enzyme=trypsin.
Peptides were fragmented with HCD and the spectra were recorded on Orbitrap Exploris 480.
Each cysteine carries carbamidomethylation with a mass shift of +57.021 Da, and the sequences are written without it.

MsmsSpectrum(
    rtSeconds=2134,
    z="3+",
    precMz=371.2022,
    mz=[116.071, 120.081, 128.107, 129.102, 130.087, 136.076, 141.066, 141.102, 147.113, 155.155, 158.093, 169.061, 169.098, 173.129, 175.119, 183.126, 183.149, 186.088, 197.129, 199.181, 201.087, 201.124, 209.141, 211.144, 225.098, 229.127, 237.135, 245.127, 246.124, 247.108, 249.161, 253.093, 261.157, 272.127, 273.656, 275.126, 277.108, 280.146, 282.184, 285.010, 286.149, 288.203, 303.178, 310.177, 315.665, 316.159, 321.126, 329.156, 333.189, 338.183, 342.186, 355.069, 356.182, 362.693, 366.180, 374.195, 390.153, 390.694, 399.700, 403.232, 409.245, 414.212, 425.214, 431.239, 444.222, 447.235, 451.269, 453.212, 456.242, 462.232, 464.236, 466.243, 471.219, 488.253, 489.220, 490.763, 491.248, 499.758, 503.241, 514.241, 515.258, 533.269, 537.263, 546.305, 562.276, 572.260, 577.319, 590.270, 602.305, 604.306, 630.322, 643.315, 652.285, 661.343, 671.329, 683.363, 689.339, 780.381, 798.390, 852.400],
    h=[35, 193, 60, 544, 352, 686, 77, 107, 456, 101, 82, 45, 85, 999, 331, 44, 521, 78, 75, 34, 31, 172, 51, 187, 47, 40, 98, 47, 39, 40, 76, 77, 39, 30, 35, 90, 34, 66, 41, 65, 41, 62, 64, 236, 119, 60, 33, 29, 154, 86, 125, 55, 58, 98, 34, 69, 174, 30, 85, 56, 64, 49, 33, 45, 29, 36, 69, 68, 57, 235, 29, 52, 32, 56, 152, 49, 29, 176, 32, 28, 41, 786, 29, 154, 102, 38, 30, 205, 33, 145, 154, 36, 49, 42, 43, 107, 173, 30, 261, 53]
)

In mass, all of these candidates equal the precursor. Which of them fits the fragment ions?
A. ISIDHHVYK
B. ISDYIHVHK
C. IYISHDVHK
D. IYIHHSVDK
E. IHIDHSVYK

Candidate A. b and y ions that find a matching peak: 12 for A, 4 for B, 2 for C, 2 for D and 4 for E.

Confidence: very high
Peaks accounted for:
173.129: a2
136.076: immonium Y
129.102: y1-H2O
147.113: y1
130.087: y1-NH3
798.390: y6
310.177: y2
499.758: y8^2+
390.153: internal-DHH
201.124: b2
546.305: y4
489.220: internal-DHHV
342.186: y5^2+
683.363: y5
399.700: y6^2+
374.195: internal-HHV
453.212: internal-SIDH
409.245: y3
456.242: y7^2+
447.235: y7-H2O^2+
273.656: y4^2+
366.180: internal-IDH
503.241: internal-IDHH
780.381: y6-H2O
390.694: y6-H2O^2+
491.248: y8-NH3^2+